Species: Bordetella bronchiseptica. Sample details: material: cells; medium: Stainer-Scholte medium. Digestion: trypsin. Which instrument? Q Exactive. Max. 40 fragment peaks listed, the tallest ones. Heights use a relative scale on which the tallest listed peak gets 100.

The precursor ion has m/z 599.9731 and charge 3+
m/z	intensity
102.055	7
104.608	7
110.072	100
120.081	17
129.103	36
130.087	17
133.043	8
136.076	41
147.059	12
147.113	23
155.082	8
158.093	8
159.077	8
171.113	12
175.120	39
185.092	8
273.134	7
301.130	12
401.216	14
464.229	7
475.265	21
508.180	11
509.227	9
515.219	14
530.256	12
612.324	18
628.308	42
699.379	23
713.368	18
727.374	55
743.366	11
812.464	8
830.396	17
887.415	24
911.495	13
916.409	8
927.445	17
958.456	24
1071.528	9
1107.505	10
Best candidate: RDEGGLVIAC(+71.04)THTQAR
Match confidence: 90%
Calculated mass: 1796.8952 Da | Precursor error: +1.3 ppm | Explained intensity: 56% | From protein: LysR substrate-binding domain protein (L490_3507, A0ABR4RK61) | Species: Bordetella bronchiseptica | Measured neutral mass: 1796.897 Da | Order not fixed by the main ion series: R1-E3, T13-A15
Fragment annotation: 175.12 -> y1, 475.27 -> y4, 612.32 -> y5, 713.37 -> y6, 887.42 -> y7, 958.46 -> y8, 1071.53 -> y9, 699.38 -> y13^2, 515.22 -> b5, 628.31 -> b6, 727.37 -> b7, 911.50 -> b9, 158.09 -> y1-NH3, 171.11 -> int GL, 102.06 -> immonium E, 110.07 -> immonium H